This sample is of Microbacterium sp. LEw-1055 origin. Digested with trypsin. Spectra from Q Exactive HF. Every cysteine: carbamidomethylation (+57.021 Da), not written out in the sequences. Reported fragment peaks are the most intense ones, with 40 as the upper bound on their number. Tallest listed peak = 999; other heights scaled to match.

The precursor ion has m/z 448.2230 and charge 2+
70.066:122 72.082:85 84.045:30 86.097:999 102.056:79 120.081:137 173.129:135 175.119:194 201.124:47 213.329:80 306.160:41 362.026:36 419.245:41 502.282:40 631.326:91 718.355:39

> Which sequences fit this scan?
LSEM[Oxidation]IMR [98%]

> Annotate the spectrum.
86.097 → imm. L/I
175.119 → y(1)
173.129 → a(2)
631.326 → y(5)-CH4SO
102.056 → imm. E
201.124 → b(2)
306.160 → y(2)
419.245 → y(3)
502.282 → y(4)-CH4SO
718.355 → y(6)-CH4SO
84.045 → imm. E-H2O

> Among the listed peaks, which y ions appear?
y1, y2 and y3.